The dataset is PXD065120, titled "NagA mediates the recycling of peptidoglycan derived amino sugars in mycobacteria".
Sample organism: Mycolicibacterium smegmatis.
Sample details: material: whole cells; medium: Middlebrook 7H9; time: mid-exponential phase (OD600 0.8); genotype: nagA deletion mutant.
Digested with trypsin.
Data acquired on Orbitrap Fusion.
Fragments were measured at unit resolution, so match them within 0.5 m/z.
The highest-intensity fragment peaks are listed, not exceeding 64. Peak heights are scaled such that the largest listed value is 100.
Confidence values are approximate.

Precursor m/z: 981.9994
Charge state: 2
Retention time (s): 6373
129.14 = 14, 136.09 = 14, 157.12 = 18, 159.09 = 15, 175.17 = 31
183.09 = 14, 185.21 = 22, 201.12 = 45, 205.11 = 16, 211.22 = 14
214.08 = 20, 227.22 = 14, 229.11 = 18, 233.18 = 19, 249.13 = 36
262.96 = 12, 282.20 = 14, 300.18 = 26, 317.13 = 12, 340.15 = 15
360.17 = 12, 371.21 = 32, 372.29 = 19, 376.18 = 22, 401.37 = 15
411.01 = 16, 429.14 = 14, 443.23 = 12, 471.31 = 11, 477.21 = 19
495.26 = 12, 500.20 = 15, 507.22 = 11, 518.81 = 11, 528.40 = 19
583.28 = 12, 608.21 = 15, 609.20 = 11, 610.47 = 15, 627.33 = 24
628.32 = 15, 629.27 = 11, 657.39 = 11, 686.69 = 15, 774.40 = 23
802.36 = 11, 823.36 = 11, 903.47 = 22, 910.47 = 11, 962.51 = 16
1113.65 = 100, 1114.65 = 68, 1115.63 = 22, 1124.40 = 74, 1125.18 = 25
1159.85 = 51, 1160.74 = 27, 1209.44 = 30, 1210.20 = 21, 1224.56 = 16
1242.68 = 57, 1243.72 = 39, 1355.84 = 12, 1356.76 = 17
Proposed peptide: TM[+15.9949]IDMIEPIEFPELLR, likely, 70%; alternatively TMIDM[+15.9949]IEPIEFPELLR, long shot, 30%
Fragment matches for the first candidate: 175.17 -> y1 +R, 401.37 -> y3 +LL, 627.33 -> y5 +PE, 774.40 -> y6 +F, 903.47 -> y7 +E, 1113.65 -> y9 +PI, 1242.68 -> y10 +E, 1355.84 -> y11 +I, 249.13 -> b2 +TM[+15.9949], 477.21 -> b4 +ID, 608.21 -> b5 +M, 157.12 -> y1-H2O, 1114.65 -> y9 iso1, 1243.72 -> y10 iso1